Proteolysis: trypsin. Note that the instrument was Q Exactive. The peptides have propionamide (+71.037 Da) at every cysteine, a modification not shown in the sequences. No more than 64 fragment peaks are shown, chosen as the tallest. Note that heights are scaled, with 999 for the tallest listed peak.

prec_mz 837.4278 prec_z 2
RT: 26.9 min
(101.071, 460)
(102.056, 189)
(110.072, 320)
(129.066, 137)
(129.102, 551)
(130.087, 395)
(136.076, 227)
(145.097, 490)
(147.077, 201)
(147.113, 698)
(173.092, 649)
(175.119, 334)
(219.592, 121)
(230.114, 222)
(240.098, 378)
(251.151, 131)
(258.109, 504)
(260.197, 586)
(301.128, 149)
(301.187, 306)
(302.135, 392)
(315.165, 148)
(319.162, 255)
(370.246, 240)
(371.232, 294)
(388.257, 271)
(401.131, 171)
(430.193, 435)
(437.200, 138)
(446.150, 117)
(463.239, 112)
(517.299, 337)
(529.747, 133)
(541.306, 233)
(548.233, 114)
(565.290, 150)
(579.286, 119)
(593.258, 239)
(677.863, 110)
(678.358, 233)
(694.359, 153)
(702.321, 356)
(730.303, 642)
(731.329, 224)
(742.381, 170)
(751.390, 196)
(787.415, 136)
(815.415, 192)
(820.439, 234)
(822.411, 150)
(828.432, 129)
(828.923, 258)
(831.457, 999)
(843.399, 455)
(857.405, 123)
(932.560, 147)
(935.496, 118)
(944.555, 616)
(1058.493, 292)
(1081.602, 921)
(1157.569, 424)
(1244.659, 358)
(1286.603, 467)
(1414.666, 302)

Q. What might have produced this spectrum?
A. TAEQYHITNVEQLK
Conf.: high

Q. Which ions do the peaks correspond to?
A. 147.113: y1, 260.197: y2, 388.257: y3, 517.299: y4, 831.457: y7, 1081.602: y9, 541.306: y9^2, 1244.659: y10, 751.390: y12^2, 173.092: b2, 302.135: b3, 430.193: b4, 593.258: b5, 843.399: b7, 1058.493: b9, 529.747: b9^2, 1157.569: b10, 579.286: b10^2, 1286.603: b11, 1414.666: b12, 129.102: y1-18, 130.087: y1-17, 370.246: y3-18, 371.232: y3-17, 677.863: y11-18^2, 678.358: y11-17^2, 742.381: y12-18^2, 145.097: a2, 828.432: parent-18^2, 828.923: parent-17^2, 230.114: int. EQ-28, 240.098: int. EQ-18, 251.151: int. HI, 258.109: int. EQ, 301.128: int. YH, 315.165: int. TNV, 101.071: imm(Q), 102.056: imm(E), 110.072: imm(H), 136.076: imm(Y)